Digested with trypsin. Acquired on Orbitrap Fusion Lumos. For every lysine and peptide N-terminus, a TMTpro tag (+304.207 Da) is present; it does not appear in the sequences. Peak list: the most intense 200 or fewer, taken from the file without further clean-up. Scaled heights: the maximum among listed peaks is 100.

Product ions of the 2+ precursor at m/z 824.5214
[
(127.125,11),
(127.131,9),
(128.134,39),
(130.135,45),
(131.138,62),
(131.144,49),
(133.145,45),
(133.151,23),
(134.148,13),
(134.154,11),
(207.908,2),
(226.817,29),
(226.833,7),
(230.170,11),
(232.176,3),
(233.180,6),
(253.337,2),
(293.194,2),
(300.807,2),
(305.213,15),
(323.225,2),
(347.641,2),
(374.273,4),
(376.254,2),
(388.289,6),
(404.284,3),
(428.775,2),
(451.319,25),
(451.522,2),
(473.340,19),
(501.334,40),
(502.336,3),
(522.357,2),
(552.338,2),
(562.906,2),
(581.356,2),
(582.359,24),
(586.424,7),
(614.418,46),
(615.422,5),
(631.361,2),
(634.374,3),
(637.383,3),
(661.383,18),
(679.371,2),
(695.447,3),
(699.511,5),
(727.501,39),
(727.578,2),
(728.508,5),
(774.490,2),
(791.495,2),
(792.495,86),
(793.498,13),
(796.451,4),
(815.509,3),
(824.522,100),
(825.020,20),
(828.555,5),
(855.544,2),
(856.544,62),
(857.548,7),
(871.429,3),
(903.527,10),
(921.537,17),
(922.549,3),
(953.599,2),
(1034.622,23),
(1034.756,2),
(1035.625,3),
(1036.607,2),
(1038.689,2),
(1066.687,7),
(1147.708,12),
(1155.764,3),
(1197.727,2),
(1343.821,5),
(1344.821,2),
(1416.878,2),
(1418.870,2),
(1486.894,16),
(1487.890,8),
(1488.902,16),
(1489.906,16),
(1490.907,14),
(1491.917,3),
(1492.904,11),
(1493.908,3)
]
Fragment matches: 451.319 is y1, 582.359 is y2, 695.447 is y3, 792.495 is y4, 921.537 is y5, 1034.622 is y6, 1147.708 is y7, 501.334 is b2, 614.418 is b3, 727.501 is b4, 856.544 is b5, 953.599 is b6, 1066.687 is b7, 1197.727 is b8, 774.490 is y4-H2O, 903.527 is y5-H2O, 374.273 is a1, 473.340 is a2, 586.424 is a3, 699.511 is a4, 828.555 is a5, 1038.689 is a7, 815.509 is precursor-H2O++, 824.522 is precursor++, 305.213 is whole tag, 127.125 is reporter, 127.131 is reporter, 128.134 is reporter, 130.135 is reporter, 131.138 is reporter, 131.144 is reporter, 133.145 is reporter, 133.151 is reporter, 134.148 is reporter, 134.154 is reporter, 502.336 is b2 isotope, 615.422 is b3 isotope, 728.508 is b4 isotope, 793.498 is y4 isotope, 825.020 is precursor++ isotope, 857.548 is b5 isotope, 1035.625 is y6 isotope
Sequences that fit: {"PVLLEPIMK": "99%"}
Modified residues: only the fixed ones
Formula: C65[13C]14H136N12[15N]4O18S
Theoretical neutral mass: 1647.0290 Da
Explained intensity: 80%
Bonds covered: 7 of 8
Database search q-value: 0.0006
Precursor neutral mass: 1647.028 Da
Order taken from the database: P1-V2